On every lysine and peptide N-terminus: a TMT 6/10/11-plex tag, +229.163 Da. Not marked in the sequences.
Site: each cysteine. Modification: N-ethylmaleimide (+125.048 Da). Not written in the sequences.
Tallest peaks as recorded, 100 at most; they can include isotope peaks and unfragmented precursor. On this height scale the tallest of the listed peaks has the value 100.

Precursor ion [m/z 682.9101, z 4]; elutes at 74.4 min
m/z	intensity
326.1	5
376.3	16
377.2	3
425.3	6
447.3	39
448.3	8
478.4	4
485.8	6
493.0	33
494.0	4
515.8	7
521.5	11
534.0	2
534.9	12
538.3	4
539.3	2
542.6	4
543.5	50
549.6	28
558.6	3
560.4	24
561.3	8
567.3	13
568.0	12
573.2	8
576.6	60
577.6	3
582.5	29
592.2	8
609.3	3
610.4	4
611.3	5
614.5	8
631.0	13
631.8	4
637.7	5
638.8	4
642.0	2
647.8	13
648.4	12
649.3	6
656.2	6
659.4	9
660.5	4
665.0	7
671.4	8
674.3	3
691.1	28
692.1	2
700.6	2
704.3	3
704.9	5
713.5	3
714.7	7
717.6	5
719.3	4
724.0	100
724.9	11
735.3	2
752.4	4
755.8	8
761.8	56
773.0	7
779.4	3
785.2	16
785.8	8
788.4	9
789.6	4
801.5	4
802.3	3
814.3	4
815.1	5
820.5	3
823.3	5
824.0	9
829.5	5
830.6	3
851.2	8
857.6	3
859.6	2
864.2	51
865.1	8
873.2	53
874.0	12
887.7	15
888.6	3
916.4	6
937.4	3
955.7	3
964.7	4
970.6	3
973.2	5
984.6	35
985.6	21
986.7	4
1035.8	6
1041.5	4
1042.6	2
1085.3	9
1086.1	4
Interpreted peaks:
m/z 724.0: b15^3
m/z 761.8: b16^3
m/z 873.2: b11^2
m/z 864.2: b11-H2O^2
m/z 447.3: y2
m/z 984.6: y7
m/z 493.0: y7^2
m/z 582.5: b11^3
m/z 549.6: b10^3
m/z 691.1: b14^3
m/z 560.4: y3
m/z 985.6: y7 isotope
m/z 376.3: y1
m/z 785.2: b17^3
m/z 887.7: y6
m/z 631.0: b7^2
m/z 647.8: b13^3
m/z 788.4: y5
m/z 1085.3: b15^2
m/z 659.4: y4
m/z 671.4: b2-NH3
m/z 561.3: y3 isotope
m/z 448.3: y2 isotope
m/z 789.6: y5 isotope
m/z 801.5: b3-H2O
m/z 377.2: y1 isotope
m/z 888.6: y6 isotope
Rank 1: KTMQALEFHTVPVEVLAK
ID confidence: 0.99
Modifications: only the fixed ones | Formula: C117[13C]12H213N26[15N]3O32S | Calculated monoisotopic mass: 2727.5966 Da | Error: +5.4 ppm | Bonds covered: 9 of 17 | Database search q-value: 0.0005 | Source protein: Galectin-3-binding protein (Lgals3bp, Q07797) | Protein positions: 376-393 | Neutral mass: 2727.611 Da | Order not shown by the fragments: K1-E7, F8-T10

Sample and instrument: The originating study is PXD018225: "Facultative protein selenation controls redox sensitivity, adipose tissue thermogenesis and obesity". The sample material stems from Mus musculus. The study developed a mass spectrometric method to detect selenium incorporated into proteins in place of sulfur, focusing on thermogenic adipose tissue in mice. It examined facultative selenocysteine incorporation at cysteine sites such as UCP1 C253 and the effect of dietary selenium supplementation. Protease for the digest: trypsin. Instrument used: LTQ Orbitrap Velos. Fragmentation used: CID. The fragment scans are low resolution (about ±0.5 m/z).